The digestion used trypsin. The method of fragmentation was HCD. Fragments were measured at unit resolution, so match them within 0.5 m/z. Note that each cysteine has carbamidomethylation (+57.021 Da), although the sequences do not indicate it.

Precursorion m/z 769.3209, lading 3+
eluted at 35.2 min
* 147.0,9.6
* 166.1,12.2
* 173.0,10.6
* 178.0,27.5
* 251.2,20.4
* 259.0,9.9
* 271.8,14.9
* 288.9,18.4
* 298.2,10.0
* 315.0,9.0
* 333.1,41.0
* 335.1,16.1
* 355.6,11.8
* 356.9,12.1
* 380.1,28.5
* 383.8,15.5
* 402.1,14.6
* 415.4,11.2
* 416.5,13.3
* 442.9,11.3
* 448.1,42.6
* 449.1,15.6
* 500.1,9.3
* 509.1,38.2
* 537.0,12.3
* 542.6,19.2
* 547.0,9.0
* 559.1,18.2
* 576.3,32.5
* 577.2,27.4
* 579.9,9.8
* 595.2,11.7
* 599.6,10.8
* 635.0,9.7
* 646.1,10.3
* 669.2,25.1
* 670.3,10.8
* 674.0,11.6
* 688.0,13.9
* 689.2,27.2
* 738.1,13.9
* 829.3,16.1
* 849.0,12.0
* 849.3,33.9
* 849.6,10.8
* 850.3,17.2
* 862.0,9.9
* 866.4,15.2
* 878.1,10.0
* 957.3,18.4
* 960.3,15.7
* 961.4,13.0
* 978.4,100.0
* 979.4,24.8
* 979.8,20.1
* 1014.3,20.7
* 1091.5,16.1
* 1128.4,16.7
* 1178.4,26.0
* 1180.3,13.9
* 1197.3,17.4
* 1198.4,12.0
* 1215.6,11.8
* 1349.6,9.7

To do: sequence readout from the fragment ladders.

Taking the precursor at m/z 769.3209 with its charge of 3+, we get a neutral mass of 2304.941 Da.

y ions, from the C-terminus, starting at water plus a proton (19.018):
y1 147.0: +128.0 = K/Q
y(n) 333.1: +186.1 = a gap consistent with W, or A + D, or E + G, or S + V
y(n) 448.1: +115.0 = D
y(n) 576.3: +128.2 = K/Q
y(n) 689.2: +112.9 = L/I
y(n) 849.3: +160.1 = C(+57.02)
y(n) 978.4: +129.1 = E
y(n) 1091.5: +113.1 = L/I
y(n) 1178.4: +86.9 = S
y(n) 1349.6: +171.2 = a gap consistent with G + N
Intact peptide (MH+) less the final y ion: 956.3 = a stretch of undetermined residues

b ions: N-terminus first, starting mass one proton (1.007):
b2 251.2: +250.2 = a gap consistent with H + L/I, or S + Y
b3 380.1: +128.9 = E
b4 509.1: +129.0 = E
b5 669.2: +160.1 = C(+57.02)
b6 829.3: +160.1 = C(+57.02)
b7 957.3: +128.0 = K/Q
b8 1014.3: +57.0 = G
b9 1128.4: +114.1 = N
b10 1215.6: +87.2 = S

These steps get as far as [250.2 Da]EECC(K/Q)GNSLECL(K/Q)D[186.1 Da](K/Q), leaving the gaps open. I and L are not distinguished.

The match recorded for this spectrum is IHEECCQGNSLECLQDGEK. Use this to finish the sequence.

The gap of 250.2 is IH, calculated 250.143.
The gap of 186.1 is GE, calculated 186.064.
Calculated mass 2304.941 Da; observed 2304.941 Da.

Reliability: almost certain, 99%
Assigned peaks:
147.0  y1
333.1  y3
448.1  y4
576.3  y5
689.2  y6
849.3  y7
978.4  y8
1091.5  y9
1178.4  y10
1349.6  y12
251.2  b2
380.1  b3
509.1  b4
669.2  b5
335.1  b5²⁺
829.3  b6
415.4  b6²⁺
957.3  b7
1014.3  b8
1128.4  b9
1215.6  b10
259.0  y2-NH3
559.1  y5-NH3
960.3  y8-H2O
449.1  y4+i
670.3  b5+i
979.4  y8+i